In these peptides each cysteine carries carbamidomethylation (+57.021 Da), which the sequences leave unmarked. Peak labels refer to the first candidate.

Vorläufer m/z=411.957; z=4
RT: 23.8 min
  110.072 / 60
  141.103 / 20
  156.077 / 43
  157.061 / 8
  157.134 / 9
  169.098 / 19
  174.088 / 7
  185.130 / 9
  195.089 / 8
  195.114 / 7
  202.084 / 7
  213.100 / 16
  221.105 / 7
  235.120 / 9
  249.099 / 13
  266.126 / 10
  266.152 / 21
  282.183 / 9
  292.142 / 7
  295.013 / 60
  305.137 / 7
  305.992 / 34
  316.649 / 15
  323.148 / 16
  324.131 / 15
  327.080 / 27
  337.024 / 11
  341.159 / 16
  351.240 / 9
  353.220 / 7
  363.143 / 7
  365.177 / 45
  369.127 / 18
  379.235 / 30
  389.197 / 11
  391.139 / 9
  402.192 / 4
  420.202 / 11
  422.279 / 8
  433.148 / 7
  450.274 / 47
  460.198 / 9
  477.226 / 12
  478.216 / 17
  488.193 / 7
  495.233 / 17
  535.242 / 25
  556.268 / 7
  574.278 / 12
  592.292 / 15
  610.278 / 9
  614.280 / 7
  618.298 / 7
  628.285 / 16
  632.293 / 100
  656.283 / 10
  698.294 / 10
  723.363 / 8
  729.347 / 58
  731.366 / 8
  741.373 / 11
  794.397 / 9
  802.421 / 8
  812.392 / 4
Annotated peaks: 110.072 (H immonium) | 156.077 (y1) | 174.088 (a2) | 195.089 (y2-H2O) | 202.084 (b2) | 213.100 (y2) | 266.152 (int PPA) | 282.183 (int PAL) | 292.142 (int PGH) | 316.649 (y6++) | 323.148 (y3-H2O) | 324.131 (y3-NH3) | 341.159 (y3) | 353.220 (int PALA) | 365.177 (y7++) | 379.235 (int PPAL) | 389.197 (int PPGH) | 420.202 (int PGHQ) | 450.274 (int PPALA) | 477.226 (int PGHQG) | 478.216 (y4) | 535.242 (y5) | 574.278 (int PPGHQG) | 632.293 (y6) | 729.347 (y7)
Best match: NSQHPPALAPPGHQGH (99%)
Mods: none
Molecular formula: C71H105N25O21
Calculated mass: 1643.7917 Da
Backbone bonds with an ion: 8 of 15
Protein match: Zinc transporter ZIP5 (SLC39A5, Q6ZMH5)
Neutral mass: 1643.799 Da
Stretches of unproven order: N1-S2, Q3-A9

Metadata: Sample: Homo sapiens. Fragmentation was done with HCD.